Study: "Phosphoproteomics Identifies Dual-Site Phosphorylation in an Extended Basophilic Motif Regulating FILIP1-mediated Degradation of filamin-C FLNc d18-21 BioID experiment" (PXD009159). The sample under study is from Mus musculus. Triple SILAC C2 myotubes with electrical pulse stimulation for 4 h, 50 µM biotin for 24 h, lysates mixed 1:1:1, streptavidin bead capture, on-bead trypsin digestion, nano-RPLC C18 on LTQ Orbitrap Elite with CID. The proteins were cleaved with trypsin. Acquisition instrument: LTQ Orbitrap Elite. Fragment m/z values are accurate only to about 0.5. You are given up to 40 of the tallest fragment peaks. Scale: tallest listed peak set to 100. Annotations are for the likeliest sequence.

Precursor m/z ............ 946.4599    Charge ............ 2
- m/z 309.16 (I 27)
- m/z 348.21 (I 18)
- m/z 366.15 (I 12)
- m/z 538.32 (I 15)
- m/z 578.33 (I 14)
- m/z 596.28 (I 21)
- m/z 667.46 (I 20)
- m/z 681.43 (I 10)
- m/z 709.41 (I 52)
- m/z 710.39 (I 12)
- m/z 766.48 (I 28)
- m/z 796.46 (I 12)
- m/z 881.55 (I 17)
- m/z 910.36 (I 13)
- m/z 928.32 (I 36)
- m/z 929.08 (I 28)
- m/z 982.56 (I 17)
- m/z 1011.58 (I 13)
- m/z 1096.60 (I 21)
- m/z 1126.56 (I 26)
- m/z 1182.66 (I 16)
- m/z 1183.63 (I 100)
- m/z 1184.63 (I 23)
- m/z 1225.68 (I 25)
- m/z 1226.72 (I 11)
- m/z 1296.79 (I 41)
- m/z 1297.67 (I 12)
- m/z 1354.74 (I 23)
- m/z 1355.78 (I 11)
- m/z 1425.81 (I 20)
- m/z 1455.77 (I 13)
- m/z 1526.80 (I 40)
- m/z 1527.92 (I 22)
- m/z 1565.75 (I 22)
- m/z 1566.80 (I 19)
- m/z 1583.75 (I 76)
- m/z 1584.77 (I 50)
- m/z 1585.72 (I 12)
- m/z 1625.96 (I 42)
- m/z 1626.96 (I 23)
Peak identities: {"y(3)+ +PGK[+8.0142]": 309.16, "y(5)+ +TQ": 538.32, "y(6)+ +E": 667.46, "y(7)+ +V": 766.48, "y(8)+ +D": 881.55, "y(9)+ +T": 982.56, "y(10)+ +N": 1096.60, "y(11)+ +S": 1183.63, "y(12)+ +I": 1296.79, "y(13)+ +E": 1425.81, "y(14)+ +T": 1526.80, "y(15)+ +V": 1625.96, "b(3)+ +HEV": 366.15, "b(5)+ +TE": 596.28, "b(6)+ +I": 709.41, "b(7)+ +S": 796.46, "b(8)+ +N": 910.36, "b(9)+ +T": 1011.58, "b(10)+ +D": 1126.56, "b(11)+ +V": 1225.68, "b(12)+ +E": 1354.74, "b(13)+ +T": 1455.77, "b(14)+ +Q": 1583.75, "b(3)-H2O+": 348.21, "b(5)-H2O+": 578.33, "b(14)-H2O+": 1565.75, "a(6)+": 681.43, "b(6)+ iso1": 710.39, "y(11)+ iso1": 1184.63, "b(11)+ iso1": 1226.72, "y(12)+ iso1": 1297.67, "b(12)+ iso1": 1355.78, "y(14)+ iso1": 1527.92, "b(14)+ iso1": 1584.77, "y(15)+ iso1": 1626.96}
First choice: HEVTEISNTDVETQPGK[+8.0142]
Certainty: 99%
PTMs: a heavy SILAC label on K17 | Elemental formula: C72[13C]6H126N20[15N]2O32 | Cleavages seen: 13 of 16 | Protein: AHNAK nucleoprotein (Ahnak, E9Q616) | Taxon: Mus musculus